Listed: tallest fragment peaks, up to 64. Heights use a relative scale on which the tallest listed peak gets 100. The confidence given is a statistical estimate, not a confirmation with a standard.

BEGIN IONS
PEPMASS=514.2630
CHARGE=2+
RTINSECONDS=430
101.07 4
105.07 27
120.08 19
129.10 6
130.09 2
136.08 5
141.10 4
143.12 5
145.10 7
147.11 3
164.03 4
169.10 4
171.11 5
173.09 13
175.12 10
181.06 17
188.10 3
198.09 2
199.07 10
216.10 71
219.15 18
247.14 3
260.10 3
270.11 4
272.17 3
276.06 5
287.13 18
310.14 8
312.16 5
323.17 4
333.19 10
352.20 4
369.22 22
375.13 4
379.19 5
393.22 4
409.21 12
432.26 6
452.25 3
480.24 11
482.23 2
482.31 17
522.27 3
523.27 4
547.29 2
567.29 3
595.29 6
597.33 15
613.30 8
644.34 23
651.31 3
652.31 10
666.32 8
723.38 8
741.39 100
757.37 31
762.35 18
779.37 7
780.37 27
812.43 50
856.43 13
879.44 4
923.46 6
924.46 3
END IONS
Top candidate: SQAPPDVWK
Conf.: very high, 99%
Modified residues: none
Precursor error: -1.9 ppm
Matched intensity: 49%
Bonds covered: 7 of 8
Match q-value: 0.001
Matched peaks: 147.11 -> y1, 333.19 -> y2, 432.26 -> y3, 547.29 -> y4, 644.34 -> y5, 741.39 -> y6, 812.43 -> y7, 216.10 -> b2, 287.13 -> b3, 129.10 -> y1-H2O, 130.09 -> y1-NH3, 723.38 -> y6-H2O, 923.46 -> y8-NH3, 198.09 -> b2-H2O, 199.07 -> b2-NH3, 270.11 -> b3-NH3, 188.10 -> a2, 141.10 -> int(AP-CO), 169.10 -> int(AP), 310.14 -> int(PPD), 312.16 -> int(PDV), 409.21 -> int(PPDV), 595.29 -> int(PPDVW), 101.07 -> immonium Q

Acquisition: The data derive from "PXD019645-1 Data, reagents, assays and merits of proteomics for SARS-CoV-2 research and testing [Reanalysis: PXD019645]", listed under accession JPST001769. Peptides were produced with trypsin as the protease. Acquisition was done on Orbitrap Fusion Lumos.